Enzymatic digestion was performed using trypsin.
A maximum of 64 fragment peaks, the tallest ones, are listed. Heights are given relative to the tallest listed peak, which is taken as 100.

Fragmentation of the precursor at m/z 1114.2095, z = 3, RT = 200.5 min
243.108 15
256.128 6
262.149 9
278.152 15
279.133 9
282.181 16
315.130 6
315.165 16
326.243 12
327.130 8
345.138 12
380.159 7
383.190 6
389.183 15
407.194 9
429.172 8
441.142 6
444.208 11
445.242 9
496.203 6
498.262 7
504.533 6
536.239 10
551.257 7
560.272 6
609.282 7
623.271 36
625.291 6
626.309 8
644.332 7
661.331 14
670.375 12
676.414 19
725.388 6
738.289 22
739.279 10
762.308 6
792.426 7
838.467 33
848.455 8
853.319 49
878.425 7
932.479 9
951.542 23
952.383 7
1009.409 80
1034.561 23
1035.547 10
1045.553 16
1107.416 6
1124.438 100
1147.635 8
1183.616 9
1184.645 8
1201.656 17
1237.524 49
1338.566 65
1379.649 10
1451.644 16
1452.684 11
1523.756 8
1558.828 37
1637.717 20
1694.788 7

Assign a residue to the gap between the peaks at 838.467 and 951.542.
A residue mass of 113.084, that of leucine or isoleucine (L/I), matches the observed gap of 113.075.

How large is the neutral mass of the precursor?
From (m/z − 1.00728) × 3 we get 3339.607 Da.

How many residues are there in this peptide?
A total of 30 residues.

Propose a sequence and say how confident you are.
LLVQTDPALYSFINQGELTIDGVDDSEEMK
Probability correct: 99%

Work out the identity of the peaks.
243.108 is internal NQ; 278.152 is y2; 282.181 is internal PAL; 315.130 is internal QGE; 326.243 is b3; 327.130 is internal QTD-H2O; 345.138 is internal QTD; 389.183 is y3-H2O; 407.194 is y3; 429.172 is internal NQGE; 444.208 is internal VQTD; 445.242 is internal PALY; 496.203 is y9-H2O++; 536.239 is y4; 623.271 is y5; 670.375 is b6; 738.289 is y6; 838.467 is b8; 853.319 is y7; 951.542 is b9; 952.383 is y8; 1009.409 is y9; 1107.416 is y10-NH3; 1124.438 is y10; 1183.616 is b11-H2O; 1201.656 is b11; 1237.524 is y11; 1338.566 is y12; 1451.644 is y13; 1558.828 is b14-NH3; 1637.717 is y15

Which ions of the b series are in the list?
b3, b6, b8, b9 and b11.